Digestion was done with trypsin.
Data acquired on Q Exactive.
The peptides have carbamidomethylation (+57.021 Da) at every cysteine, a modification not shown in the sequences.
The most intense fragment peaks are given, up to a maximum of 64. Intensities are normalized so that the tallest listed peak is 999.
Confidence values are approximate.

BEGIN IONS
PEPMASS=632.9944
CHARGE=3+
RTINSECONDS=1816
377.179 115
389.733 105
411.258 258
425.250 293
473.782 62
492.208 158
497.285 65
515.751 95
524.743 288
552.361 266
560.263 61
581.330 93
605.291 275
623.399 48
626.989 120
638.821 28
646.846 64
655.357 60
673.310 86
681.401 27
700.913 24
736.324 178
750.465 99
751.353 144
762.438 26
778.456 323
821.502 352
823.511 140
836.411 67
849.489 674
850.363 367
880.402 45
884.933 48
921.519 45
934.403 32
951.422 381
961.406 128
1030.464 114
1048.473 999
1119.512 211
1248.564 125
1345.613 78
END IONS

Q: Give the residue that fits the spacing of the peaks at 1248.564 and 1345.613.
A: The peaks are 97.049 apart, matching proline (P) with residue mass 97.053.

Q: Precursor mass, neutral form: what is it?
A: Result 1895.961 Da; calc: (m/z − 1.00728) × 3.

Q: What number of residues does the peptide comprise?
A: It has 17 residues.

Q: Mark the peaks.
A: 377.179 -> y3 | 389.733 -> b7(2+) | 425.250 -> b8(2+) | 473.782 -> b9(2+) | 492.208 -> y4 | 524.743 -> y9(2+) | 552.361 -> b5 | 560.263 -> y10(2+) | 581.330 -> b11(2+) | 605.291 -> y5 | 626.989 -> precursor-H2O(3+) | 646.846 -> b12(2+) | 673.310 -> y12(2+) | 736.324 -> y6 | 750.465 -> a7 | 778.456 -> b7 | 821.502 -> a8 | 849.489 -> b8 | 850.363 -> y7 | 934.403 -> y8-NH3 | 951.422 -> y8 | 1030.464 -> y9-H2O | 1048.473 -> y9 | 1119.512 -> y10 | 1248.564 -> y11 | 1345.613 -> y12

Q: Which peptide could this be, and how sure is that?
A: RKPGLPEAPTNMLDDSR, probability 0.99

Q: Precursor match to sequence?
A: Taking 632.9914 as the calculated m/z, the error equals +4.8 ppm.